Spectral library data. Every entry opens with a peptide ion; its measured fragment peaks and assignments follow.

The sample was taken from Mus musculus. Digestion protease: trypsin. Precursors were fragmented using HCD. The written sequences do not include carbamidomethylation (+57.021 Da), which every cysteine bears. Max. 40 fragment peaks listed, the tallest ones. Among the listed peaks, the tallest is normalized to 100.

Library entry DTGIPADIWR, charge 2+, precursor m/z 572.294
(84.157 5)
(86.097 72) "immonium L/I"
(110.072 5)
(120.081 14)
(129.103 6)
(136.076 7)
(143.118 20)
(144.066 5)
(157.134 7)
(159.092 5) "immonium W"
(169.097 4) "internal PA"
(175.119 16) "y1+"
(185.129 11)
(185.165 8)
(189.087 9) "a2+"
(199.071 26) "b2-H2O+"
(211.072 4)
(214.119 5)
(217.082 10) "b2+"
(233.165 5)
(256.093 70) "b3-H2O+"
(274.103 27) "b3+"
(284.124 10) "internal PAD"
(341.182 5)
(345.158 4)
(359.193 11)
(369.214 6) "internal TGIP"
(379.203 11) "y6++"
(397.208 5) "internal IPAD"
(474.283 22) "y3+"
(516.293 19)
(589.311 5) "y4+"
(615.363 6)
(660.346 7) "y5+"
(740.372 4) "y6-NH3+"
(746.403 5)
(757.399 100) "y6+"
(860.445 8)
(927.507 5) "y8+"
(959.512 4)
Reliability: 99%